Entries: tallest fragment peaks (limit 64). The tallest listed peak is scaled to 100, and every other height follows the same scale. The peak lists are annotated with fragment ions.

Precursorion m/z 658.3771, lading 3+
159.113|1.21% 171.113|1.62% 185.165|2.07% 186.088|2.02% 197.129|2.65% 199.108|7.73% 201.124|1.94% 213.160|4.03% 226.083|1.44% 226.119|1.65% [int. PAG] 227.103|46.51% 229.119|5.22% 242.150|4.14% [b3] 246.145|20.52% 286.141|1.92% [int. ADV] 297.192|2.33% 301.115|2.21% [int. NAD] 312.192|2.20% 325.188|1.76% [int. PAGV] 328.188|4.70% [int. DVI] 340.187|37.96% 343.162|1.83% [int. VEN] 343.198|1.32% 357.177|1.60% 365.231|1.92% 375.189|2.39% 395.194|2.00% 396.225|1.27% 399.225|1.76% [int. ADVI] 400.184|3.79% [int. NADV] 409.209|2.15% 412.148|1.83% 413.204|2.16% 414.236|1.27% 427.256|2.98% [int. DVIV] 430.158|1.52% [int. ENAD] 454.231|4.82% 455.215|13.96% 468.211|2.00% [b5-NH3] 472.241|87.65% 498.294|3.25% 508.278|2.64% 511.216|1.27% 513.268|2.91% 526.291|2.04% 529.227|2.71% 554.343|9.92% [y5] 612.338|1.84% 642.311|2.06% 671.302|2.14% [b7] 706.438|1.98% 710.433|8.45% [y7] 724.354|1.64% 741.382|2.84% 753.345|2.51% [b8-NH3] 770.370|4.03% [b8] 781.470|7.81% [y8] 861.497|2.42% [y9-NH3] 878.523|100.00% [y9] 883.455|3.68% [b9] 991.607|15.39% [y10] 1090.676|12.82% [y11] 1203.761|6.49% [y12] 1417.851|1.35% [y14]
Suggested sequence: AAVENADVIVIPAGVPRKPG - high
Modified residues: none | Elemental formula: C88H149N25O26 | Calculated mass: 1972.1106 Da | Error: -0.6 ppm | Cleavages seen: 10 of 19 | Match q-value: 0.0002 | Source protein: Malate dehydrogenase, mitochondrial (mdh-2, O02640) | Organism: Caenorhabditis elegans | Neutral mass: 1972.109 Da | Stretches of unproven order: A1-V3, E4-A6, G14-V15, P16-G20

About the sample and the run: The origin of the sample is Caenorhabditis elegans. Sample details: strain: syp-4::ha(ie29); gfp::cosa-1(meIs8); genotype: HA-tagged SYP-4, GFP-tagged COSA-1; material: meiotic nuclei from germline; time: young adult (48 hours after L1); medium: peptone-enriched nematode growth medium with E. coli OP50; treatment: bait: anti-HA antibody (SYP-4::HA); extract: anti-HA immunoprecipitation, in-gel digestion. Digestion enzyme: chymotrypsin.